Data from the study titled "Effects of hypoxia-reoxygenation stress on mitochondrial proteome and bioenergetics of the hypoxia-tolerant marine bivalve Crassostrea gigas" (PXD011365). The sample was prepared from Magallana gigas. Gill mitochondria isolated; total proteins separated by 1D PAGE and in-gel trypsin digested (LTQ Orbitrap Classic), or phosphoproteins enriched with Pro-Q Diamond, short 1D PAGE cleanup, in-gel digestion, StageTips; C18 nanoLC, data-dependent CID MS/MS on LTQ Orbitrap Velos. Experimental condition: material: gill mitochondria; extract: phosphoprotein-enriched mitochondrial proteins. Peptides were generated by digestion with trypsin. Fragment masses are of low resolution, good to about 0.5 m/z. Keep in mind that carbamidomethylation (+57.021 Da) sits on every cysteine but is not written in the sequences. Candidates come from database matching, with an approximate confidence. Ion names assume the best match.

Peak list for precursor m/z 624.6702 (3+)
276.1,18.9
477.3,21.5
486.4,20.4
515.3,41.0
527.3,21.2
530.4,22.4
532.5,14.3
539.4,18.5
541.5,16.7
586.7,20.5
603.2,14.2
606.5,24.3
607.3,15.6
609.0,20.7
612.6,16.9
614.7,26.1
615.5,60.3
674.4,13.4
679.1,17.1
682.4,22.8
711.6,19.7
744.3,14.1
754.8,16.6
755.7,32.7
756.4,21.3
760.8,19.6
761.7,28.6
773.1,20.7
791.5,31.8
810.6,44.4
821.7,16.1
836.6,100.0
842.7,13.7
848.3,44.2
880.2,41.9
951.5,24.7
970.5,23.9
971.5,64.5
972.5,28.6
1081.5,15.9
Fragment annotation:
| m/z | ion |
|---|---|
| 515.3 | y4 |
| 791.5 | y6 |
| 711.6 | y12++ |
| 754.8 | y13++ |
| 836.6 | y14++ |
| 880.2 | y15++ |
| 1081.5 | b10 |
| 541.5 | b10++ |
| 532.5 | b10-H2O++ |
Rank 1: ISYSPHEPGIYILNLR
Estimated probability: 0.90
Runners-up: n/a
Modified residues: none | Chemical formula: C87H134N22O24 | Calculated mass: 1870.9941 Da | Mass error: -2.9 ppm | Bond coverage: 6 of 15